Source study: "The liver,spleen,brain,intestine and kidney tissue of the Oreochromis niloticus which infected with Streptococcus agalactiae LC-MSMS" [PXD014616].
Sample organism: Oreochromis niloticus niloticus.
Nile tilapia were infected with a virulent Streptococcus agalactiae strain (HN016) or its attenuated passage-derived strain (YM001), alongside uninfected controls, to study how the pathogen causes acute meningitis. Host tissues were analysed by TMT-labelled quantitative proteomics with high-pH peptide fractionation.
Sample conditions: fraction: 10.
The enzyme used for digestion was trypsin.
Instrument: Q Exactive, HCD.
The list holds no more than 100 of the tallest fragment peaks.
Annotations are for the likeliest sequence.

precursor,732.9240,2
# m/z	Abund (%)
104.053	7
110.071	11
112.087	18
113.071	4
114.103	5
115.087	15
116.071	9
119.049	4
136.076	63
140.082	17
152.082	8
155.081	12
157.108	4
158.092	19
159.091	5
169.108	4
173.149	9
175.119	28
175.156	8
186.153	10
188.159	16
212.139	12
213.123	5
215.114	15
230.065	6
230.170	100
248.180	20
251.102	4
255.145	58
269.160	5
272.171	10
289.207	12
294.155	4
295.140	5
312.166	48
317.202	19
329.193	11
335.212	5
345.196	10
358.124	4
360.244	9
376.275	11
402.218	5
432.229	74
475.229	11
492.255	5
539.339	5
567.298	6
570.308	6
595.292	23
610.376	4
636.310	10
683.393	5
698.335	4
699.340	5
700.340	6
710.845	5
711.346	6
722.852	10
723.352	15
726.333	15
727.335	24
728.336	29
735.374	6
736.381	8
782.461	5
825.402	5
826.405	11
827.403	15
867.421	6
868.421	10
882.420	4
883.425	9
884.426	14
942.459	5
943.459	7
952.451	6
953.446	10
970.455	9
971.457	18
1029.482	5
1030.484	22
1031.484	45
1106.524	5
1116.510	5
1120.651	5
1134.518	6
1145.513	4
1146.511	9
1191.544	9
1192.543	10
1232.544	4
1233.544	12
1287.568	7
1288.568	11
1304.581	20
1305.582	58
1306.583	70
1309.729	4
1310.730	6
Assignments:
y1 +K[+229.1629]: 376.275
y2 +Y: 539.339
y3 +A: 610.376
y5 +TA: 782.461
y9: 1120.651
b1 +[+229.1629]-N[+0.9840]: 345.196
b2 +G: 402.218
b4 +PA: 570.308
b5 +L: 683.393
a1: 317.202
imm(Y): 136.076
whole tag: 230.170
ID: [+229.1629]-N[+0.9840]GPALTAAYK[+229.1629]
Reliability: more likely than not
Next best: nothing close